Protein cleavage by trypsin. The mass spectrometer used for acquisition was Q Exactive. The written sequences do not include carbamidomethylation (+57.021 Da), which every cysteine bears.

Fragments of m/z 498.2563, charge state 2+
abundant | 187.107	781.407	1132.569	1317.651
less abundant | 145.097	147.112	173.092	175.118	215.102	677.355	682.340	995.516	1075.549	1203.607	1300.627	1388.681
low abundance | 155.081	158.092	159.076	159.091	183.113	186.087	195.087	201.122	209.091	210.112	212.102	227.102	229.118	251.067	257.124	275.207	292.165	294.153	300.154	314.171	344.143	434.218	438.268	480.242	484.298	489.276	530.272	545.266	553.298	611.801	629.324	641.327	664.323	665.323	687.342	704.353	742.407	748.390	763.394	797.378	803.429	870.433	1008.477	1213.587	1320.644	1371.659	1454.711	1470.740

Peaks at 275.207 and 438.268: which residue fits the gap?
A residue mass of 163.063, that of tyrosine (Y), matches the observed gap of 163.061.

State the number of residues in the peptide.
Residues: 8.

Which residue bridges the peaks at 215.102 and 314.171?
Taking the difference yields 99.069, in agreement with valine (V), residue mass 99.068.

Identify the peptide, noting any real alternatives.
DVVEDYKK
ID confidence: 99%

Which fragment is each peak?
- 147.112: y1
- 187.107: a2
- 215.102: b2
- 275.207: y2
- 314.171: b3
- 344.143: internal VED
- 438.268: y3
- 553.298: y4
- 664.323: y5-H2O
- 682.340: y5
- 763.394: y6-H2O
- 781.407: y6

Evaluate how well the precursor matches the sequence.
The theoretical m/z is 498.2558, which gives an error of +0.9 ppm.